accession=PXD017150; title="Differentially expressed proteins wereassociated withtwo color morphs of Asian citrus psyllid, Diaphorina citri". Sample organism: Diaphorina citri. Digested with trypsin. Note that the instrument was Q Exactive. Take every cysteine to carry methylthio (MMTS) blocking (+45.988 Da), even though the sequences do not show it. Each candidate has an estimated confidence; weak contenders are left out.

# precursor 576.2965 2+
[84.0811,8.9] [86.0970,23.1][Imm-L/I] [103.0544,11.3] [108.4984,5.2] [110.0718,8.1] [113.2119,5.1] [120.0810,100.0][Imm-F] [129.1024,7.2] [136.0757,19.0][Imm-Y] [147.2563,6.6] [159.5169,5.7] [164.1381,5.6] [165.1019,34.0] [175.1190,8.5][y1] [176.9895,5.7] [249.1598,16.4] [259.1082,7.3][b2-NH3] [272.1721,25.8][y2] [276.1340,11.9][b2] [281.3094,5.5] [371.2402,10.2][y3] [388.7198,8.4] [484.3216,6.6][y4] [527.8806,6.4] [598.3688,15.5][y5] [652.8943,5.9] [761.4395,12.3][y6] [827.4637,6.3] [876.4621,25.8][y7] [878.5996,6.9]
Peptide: FQDYNIVPR (secure, 99%)
Elemental formula: C53H78N14O15 | Theoretical neutral mass: 1150.5771 Da | Mass error: +1.2 ppm | Intensity explained: 63% | Bond coverage: 7 of 8 | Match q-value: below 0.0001 | From protein: NADH dehydrogenase [ubiquinone] 1 alpha subcomplex subunit 7 (LOC103510596, A0A1S3D3C5) | Order not fixed by the main ion series: F1-Q2